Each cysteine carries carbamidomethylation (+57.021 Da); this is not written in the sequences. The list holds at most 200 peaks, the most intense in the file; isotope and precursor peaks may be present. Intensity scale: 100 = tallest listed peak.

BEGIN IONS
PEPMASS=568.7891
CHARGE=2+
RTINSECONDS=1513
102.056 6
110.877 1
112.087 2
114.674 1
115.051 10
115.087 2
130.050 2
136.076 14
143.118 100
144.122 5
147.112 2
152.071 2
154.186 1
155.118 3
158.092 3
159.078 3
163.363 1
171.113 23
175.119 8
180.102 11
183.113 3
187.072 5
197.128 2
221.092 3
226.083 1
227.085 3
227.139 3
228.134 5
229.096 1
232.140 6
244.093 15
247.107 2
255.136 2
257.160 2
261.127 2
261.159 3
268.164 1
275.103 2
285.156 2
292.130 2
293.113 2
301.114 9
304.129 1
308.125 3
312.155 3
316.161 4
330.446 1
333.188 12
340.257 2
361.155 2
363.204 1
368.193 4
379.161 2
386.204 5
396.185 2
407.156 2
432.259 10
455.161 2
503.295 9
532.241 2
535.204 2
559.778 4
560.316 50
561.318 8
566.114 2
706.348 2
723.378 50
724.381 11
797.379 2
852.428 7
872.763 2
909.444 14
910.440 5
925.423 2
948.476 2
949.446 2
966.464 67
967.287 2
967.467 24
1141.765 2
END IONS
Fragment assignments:
- 143.118: a2
- 966.464: y10
- 723.378: y7
- 560.316: y6
- 967.467: y10 isotope
- 171.113: b2
- 244.093: internal-GGE
- 909.444: y9
- 136.076: Imm-Y
- 333.188: y3
- 724.381: y7 isotope
- 115.051: internal-GG
- 432.259: y4
- 503.295: y5
- 561.318: y6 isotope
- 175.119: y1
- 852.428: y8
- 232.140: y2
- 102.056: Imm-E
- 144.122: a2 isotope
- 187.072: internal-GE
- 228.134: b3
- 910.440: y9 isotope
- 559.778: precursor-H2O++
- 316.161: y3-NH3
- 221.092: internal-YG
- 158.092: y1-NH3
- 159.078: internal-TG
- 257.160: a4
- 112.087: Imm-R-NH3
- 706.348: y7-NH3
- 292.130: internal-YGA
- 285.156: b4
- 275.103: internal-EY-H2O
- 949.446: y10-NH3
- 407.156: internal-GGEY
- 396.185: b5-H2O
- 293.113: internal-EY
- 226.083: internal-GGE-H2O
Interpretation: GIGGEYGAVTGR, high, 99%
Formula: C48H77N15O17; Calculated monoisotopic mass: 1135.5622 Da; Error: +1.3 ppm; Backbone bonds with an ion: 10 of 11; Neutral mass: 1135.564 Da; Stretches of unproven order: G1-I2

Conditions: Digestion protease: trypsin. Run on Q Exactive HF, fragmented with HCD.